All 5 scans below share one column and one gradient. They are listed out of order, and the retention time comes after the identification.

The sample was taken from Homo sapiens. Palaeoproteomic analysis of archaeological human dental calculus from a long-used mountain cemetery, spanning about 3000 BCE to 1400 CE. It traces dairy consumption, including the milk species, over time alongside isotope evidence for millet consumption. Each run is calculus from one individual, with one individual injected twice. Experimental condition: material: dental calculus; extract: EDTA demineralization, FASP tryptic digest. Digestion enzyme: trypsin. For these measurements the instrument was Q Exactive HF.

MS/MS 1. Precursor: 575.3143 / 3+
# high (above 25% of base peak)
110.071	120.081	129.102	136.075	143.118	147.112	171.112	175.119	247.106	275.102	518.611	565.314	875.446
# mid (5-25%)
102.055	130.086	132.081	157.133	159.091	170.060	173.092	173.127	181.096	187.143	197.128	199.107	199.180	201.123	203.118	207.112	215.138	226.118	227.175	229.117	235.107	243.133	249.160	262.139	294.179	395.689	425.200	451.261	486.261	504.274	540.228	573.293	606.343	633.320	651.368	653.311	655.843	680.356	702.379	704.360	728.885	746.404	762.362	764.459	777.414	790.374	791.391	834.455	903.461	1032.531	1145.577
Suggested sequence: GLPPTLLELHLDYN(+0.98)K, very high, 99%
Annotation:
  147.112 y(1) +K
  262.139 y(2) +N(+0.98)
  425.200 y(3) +Y
  540.228 y(4) +D
  653.311 y(5) +L
  790.374 y(6) +H
  395.689 y(6)^2+
  903.461 y(7) +L
  1145.577 y(9) +LE
  573.293 y(9)^2+
  680.356 y(11)^2+ +TL
  728.885 y(12)^2+ +P
  486.261 y(12)^3+
  777.414 y(13)^2+ +P
  518.611 y(13)^3+
  171.112 b(2) +GL
  129.102 y(1)-18
  130.086 y(1)-17
  143.118 a(2)
  651.368 internal PPTLLE
  102.055 imm E
  110.071 imm H
  136.075 imm Y
Retention time: 51.1 min

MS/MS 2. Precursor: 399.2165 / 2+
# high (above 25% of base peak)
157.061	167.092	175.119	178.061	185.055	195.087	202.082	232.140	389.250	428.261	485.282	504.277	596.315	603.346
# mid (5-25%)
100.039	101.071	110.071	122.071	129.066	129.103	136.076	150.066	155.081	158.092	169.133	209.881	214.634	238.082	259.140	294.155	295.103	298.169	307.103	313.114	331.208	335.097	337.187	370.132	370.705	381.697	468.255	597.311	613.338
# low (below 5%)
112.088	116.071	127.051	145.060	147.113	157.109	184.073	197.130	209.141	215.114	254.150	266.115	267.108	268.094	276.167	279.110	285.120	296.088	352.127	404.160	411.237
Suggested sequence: GHVN(+0.98)ITR, very high, 99%
Annotation:
  175.119 y(1) +R
  276.167 y(2) +T
  389.250 y(3) +I
  504.277 y(4) +N(+0.98)
  603.346 y(5) +V
  370.705 y(6)^2+ +H
  195.087 b(2) +GH
  294.155 b(3) +V
  157.109 y(1)-18
  158.092 y(1)-17
  259.140 y(2)-17
  167.092 a(2)
  110.071 imm H
  112.088 imm R-17
Retention time: 18.2 min

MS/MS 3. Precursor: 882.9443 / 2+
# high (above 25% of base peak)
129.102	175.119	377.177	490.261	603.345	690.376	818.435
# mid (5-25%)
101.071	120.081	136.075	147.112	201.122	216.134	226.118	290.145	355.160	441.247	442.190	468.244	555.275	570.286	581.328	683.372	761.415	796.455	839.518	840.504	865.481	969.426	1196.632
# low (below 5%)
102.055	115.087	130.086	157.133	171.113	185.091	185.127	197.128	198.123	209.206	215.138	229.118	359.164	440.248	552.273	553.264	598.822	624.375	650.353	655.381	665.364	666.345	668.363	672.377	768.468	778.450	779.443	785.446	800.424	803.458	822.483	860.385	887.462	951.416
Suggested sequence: KSPQELLC(+47.98)GASLISDR, high, 90%
Annotation:
  175.119 y(1) +R
  290.145 y(2) +D
  377.177 y(3) +S
  490.261 y(4) +I
  603.345 y(5) +L
  690.376 y(6) +S
  761.415 y(7) +A
  818.435 y(8) +G
  969.426 y(9) +C(+47.98)
  216.134 b(2) +KS
  441.247 b(4) +PQ
  570.286 b(5) +E
  683.372 b(6) +L
  796.455 b(7) +L
  359.164 y(3)-18
  800.424 y(8)-18
  951.416 y(9)-18
  198.123 b(2)-18
  552.273 b(5)-18
  553.264 b(5)-17
  665.364 b(6)-18
  666.345 b(6)-17
  778.450 b(7)-18
  185.091 internal SP
  201.122 internal SL
  226.118 internal PQ
  355.160 internal PQE
  442.190 internal SPQE
  468.244 internal PQEL
  581.328 internal PQELL
  101.071 imm Q
  102.055 imm E
Retention time: 46.8 min

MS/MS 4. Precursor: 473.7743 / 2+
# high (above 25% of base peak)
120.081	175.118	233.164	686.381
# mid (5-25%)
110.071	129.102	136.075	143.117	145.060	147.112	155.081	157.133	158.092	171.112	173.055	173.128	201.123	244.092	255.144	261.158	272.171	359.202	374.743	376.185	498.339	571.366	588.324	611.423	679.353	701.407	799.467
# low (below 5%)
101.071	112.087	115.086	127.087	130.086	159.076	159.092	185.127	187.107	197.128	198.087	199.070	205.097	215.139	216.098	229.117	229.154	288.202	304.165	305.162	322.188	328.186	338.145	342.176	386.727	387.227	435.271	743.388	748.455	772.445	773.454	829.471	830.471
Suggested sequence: FLN(+0.98)VLSPR, very high, 99%
Annotation:
  175.118 y(1) +R
  272.171 y(2) +P
  359.202 y(3) +S
  686.381 y(6) +N(+0.98)VL
  799.467 y(7) +L
  261.158 b(2) +FL
  376.185 b(3) +N(+0.98)
  158.092 y(1)-17
  255.144 y(2)-17
  342.176 y(3)-17
  233.164 a(2)
  173.128 internal LS-28
  201.123 internal LS
  229.117 internal LN(+0.98)
  328.186 internal LN(+0.98)V
  112.087 imm R-17
  120.081 imm F
Retention time: 44.4 min

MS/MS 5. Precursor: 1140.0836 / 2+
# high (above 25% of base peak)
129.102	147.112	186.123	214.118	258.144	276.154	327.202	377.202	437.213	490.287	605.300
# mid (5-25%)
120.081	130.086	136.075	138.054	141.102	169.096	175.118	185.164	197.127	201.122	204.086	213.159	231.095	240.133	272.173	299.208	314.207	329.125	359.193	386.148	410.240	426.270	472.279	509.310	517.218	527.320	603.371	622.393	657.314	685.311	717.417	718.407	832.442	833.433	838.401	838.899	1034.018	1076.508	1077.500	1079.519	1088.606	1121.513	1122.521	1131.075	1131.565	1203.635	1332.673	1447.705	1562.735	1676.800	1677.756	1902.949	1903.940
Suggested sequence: NVLVTLYERDEDN(+0.98)NLLTEK, high, 85%; else something else, very low, 15%
Annotation:
  147.112 y(1) +K
  276.154 y(2) +E
  377.202 y(3) +T
  490.287 y(4) +L
  603.371 y(5) +L
  717.417 y(6) +N
  832.442 y(7) +N(+0.98)
  1076.508 y(9) +ED
  214.118 b(2) +NV
  327.202 b(3) +L
  426.270 b(4) +V
  527.320 b(5) +T
  1088.606 b(9)
  1203.635 b(10) +D
  1332.673 b(11) +E
  1447.705 b(12) +D
  1562.735 b(13) +N(+0.98)
  1676.800 b(14) +N
  838.899 b(14)^2+
  1902.949 b(16) +LL
  129.102 y(1)-18
  130.086 y(1)-17
  258.144 y(2)-18
  359.193 y(3)-18
  472.279 y(4)-18
  509.310 b(5)-18
  622.393 b(6)-18
  186.123 a(2)
  299.208 a(3)
  1131.075 precursor-18^2+
  1131.565 precursor-17^2+
  185.164 internal VL-28
  201.122 internal VT
  213.159 internal VL
  231.095 internal TE
  314.207 internal LVT
  136.075 imm Y
  1903.940 b(16) M+1
Retention time: 47.0 min